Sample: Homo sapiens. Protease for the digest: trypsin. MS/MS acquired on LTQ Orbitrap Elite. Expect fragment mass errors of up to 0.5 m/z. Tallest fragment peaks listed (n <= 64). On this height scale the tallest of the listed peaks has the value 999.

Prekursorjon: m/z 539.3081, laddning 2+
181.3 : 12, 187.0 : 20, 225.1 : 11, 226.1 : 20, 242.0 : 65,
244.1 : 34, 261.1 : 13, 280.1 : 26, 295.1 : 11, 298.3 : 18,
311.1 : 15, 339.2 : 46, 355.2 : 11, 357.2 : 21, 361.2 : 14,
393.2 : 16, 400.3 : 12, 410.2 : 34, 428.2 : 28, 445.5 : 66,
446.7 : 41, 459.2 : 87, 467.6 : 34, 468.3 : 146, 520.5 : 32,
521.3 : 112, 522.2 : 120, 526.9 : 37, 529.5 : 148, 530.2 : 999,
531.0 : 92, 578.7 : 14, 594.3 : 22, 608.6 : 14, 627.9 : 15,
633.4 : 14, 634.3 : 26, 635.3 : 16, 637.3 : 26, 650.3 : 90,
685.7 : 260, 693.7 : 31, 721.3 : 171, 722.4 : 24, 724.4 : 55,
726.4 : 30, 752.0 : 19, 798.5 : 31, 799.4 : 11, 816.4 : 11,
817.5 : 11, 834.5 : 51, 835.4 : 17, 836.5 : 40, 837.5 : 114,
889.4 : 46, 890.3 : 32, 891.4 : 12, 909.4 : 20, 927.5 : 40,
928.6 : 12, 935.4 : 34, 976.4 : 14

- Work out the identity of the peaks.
  280.1 (y2 +EK[Label:2H(4)]), 522.2 (y4 +EL), 650.3 (y5 +Q), 721.3 (y6 +A), 834.5 (y7 +L), 935.4 (y8 +T), 468.3 (y8²⁺), 244.1 (b3 +AAT), 357.2 (b4 +L), 428.2 (b5 +A), 798.5 (b8 +QEL), 927.5 (b9 +E), 459.2 (y8-H2O²⁺), 226.1 (b3-H2O), 339.2 (b4-H2O), 410.2 (b5-H2O), 909.4 (b9-H2O), 530.2 (parent-H2O²⁺), 722.4 (y6+i), 799.4 (b8+i), 835.4 (y7+i), 928.6 (b9+i)

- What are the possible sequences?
  AATLAQELEK[Label:2H(4)] [almost certain]

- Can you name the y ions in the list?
  y2, y4, y5, y6, y7 and y8.

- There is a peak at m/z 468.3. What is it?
  m/z: 468.3 | Ion: y8²⁺ | Description: the last 8 residues (TLAQELEK), charge 2+

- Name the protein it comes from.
  Structural maintenance of chromosomes protein 1A (SMC1A, Q14683), residues 386 to 395.